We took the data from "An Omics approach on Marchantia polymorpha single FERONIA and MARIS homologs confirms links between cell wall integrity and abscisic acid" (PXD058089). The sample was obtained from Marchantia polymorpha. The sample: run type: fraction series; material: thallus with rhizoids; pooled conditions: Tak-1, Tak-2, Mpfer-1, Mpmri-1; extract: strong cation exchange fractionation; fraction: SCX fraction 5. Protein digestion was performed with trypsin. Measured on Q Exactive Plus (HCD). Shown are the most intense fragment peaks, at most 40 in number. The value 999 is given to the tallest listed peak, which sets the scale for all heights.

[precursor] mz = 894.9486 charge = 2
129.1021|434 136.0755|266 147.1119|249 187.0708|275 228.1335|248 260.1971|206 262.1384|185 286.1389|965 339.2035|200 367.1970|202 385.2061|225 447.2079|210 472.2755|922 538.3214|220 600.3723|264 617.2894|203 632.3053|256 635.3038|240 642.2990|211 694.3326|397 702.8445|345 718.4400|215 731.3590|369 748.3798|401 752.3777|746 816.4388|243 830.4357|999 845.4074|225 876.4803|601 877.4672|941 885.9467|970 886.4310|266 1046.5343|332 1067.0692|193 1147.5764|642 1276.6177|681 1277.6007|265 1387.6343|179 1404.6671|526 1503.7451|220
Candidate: EGVVQETTESEKPLDK, 0.99
Mods: none | Elemental formula: C75H125N19O31 | Theoretical neutral mass: 1787.8789 Da | Precursor mass error: +2.1 ppm | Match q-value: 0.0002
Fragment matches: y1-18 = 129.1021, y1 = 147.1119, b2 = 187.0708, int(VQ) = 228.1335, y2 = 262.1384, b3 = 286.1389, b4-18 = 367.1970, b4 = 385.2061, y4 = 472.2755, y5 = 600.3723, b6 = 642.2990, y12-17^2 = 694.3326, y12^2 = 702.8445, y13^2 = 752.3777, y7 = 816.4388, y15^2 = 830.4357, prec-18^2 = 885.9467, prec-17^2 = 886.4310, y9 = 1046.5343, y10 = 1147.5764, y11 = 1276.6177, y12-17 = 1387.6343, y12 = 1404.6671, y13 = 1503.7451